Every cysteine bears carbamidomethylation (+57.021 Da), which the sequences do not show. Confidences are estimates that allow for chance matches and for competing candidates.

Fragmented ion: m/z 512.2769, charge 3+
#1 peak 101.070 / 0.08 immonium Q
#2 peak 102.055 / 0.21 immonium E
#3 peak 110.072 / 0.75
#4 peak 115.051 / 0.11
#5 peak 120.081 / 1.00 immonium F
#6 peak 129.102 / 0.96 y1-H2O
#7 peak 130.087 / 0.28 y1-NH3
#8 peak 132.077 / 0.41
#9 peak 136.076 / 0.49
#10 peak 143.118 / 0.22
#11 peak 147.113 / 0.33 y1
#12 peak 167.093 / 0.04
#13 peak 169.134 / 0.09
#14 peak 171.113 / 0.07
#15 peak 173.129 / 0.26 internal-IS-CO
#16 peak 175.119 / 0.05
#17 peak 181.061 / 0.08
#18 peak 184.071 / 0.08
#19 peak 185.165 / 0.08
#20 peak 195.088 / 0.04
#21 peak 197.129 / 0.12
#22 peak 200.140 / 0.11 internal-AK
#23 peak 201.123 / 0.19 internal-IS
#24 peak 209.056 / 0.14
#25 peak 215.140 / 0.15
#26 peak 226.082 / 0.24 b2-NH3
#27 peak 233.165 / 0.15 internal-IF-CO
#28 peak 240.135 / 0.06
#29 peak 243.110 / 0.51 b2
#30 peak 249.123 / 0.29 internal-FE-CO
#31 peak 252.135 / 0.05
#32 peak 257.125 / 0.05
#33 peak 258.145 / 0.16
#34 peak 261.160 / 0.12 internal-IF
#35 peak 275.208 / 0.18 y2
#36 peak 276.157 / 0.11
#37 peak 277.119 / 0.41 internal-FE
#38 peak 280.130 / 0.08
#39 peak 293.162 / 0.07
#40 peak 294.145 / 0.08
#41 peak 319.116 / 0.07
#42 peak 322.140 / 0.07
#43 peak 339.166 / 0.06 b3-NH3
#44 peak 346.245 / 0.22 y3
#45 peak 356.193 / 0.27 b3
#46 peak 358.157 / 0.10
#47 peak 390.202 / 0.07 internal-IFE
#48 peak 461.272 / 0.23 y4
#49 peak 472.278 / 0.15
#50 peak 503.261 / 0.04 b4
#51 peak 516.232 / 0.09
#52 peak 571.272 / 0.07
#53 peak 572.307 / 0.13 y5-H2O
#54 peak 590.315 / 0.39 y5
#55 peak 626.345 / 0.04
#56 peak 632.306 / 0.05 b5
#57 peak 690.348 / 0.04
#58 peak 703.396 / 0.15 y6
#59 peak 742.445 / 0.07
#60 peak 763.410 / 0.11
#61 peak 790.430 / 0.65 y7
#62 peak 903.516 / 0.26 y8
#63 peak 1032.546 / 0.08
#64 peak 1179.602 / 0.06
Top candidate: NQIFEISLEDAKK, firm
Modified residues: none
Formula: C68H111N17O23
Matched intensity: 63%
Bonds covered: 11 of 12
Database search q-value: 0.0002
Precursor neutral mass: 1533.809 Da

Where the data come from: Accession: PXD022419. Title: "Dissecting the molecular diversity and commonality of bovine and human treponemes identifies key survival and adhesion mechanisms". Sample details: organism: Treponema pedis; material: cell pellet. Digestion of the proteins employed trypsin. Analysis was carried out on Q Exactive.